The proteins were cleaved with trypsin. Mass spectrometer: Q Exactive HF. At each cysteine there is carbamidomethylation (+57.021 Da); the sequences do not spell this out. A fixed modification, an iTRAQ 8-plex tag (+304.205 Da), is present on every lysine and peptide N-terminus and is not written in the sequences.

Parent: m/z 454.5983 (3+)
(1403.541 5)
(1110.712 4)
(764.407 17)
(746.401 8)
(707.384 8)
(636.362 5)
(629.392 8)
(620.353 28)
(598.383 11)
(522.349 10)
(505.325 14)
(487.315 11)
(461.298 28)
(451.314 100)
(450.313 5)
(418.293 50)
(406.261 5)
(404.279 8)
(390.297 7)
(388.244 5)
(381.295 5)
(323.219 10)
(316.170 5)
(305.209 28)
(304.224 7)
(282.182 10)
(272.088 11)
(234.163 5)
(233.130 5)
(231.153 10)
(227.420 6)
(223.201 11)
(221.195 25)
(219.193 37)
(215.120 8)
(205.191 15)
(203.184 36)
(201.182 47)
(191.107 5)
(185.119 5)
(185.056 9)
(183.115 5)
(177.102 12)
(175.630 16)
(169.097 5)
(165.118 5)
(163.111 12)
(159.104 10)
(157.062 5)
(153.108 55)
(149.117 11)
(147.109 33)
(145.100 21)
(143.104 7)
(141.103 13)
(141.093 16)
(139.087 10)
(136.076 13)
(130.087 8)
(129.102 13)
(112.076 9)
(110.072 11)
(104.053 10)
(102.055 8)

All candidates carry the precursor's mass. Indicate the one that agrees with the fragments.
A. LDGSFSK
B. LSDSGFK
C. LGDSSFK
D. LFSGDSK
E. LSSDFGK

Candidate B.

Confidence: firm
Marked peaks:
305.209 → tag ion
390.297 → a1+
418.293 → b1+
451.314 → y1+
487.315 → b2-H2O+
505.325 → b2+
598.383 → y2+
620.353 → b3+
707.384 → b4+
746.401 → b5-H2O+
764.407 → b5+